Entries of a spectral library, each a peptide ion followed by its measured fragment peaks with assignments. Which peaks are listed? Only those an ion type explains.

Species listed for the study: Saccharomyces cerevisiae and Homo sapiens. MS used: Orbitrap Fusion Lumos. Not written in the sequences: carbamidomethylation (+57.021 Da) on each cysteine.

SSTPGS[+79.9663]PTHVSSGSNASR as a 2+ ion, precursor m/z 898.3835
175.119[10] y1 | 258.109[7] b3-H2O | 322.081[5] internal PGS[+79.9663]
499.215[5] b6-H3PO4 | 501.243[12] y10++ | 591.289[11] y6
600.296[14] y12++ | 634.805[59] y13-H3PO4++ | 663.315[4] y14-H3PO4++
678.318[13] y7 | 683.793[5] y13++ | 711.841[100] y15-H3PO4++
752.323[5] y15-NH3++ | 760.829[51] y15++ | 765.350[62] y8
834.380[5] b9-H3PO4 | 849.397[93] prec-H3PO4++ | 864.419[38] y9
889.382[8] prec-H2O++ | 933.444[6] b10-H3PO4 | 1001.478[28] y10
1102.524[6] y11 | 1199.578[38] y12 | 1325.620[7] y14-H3PO4
1422.671[19] y15-H3PO4 | 1520.646[5] y15
Estimated confidence: 99%

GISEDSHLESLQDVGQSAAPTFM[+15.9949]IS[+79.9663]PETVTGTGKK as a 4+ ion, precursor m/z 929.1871
171.113[27] b2 | 244.094[40] internal QD | 444.211[18] internal SLQD
490.300[26] y5 | 493.214[29] internal PTFM[+15.9949] | 591.349[47] y6
690.417[23] y7 | 706.323[27] b13++ | 726.308[22] b7
791.465[25] y8 | 839.392[34] b8 | 846.440[82] y16-H3PO4++
881.960[24] y17-H3PO4++ | 895.429[72] y16++ | 930.948[26] y17++
968.436[71] b9 | 1009.982[22] y19++ | 1017.562[100] y10
1037.458[34] b10-H2O | 1055.468[59] b10 | 1086.583[33] y11-H3PO4
1102.524[23] y21++ | 1150.542[47] b11-H2O | 1168.553[53] b11
1184.559[30] y11 | 1199.667[38] y12-H3PO4 | 1296.611[29] b12
1297.627[30] b12 M+1 | 1411.638[77] b13 | 1510.708[27] b14
1567.727[17] b15 | 1691.873[24] y16-H3PO4
Estimated confidence: 99%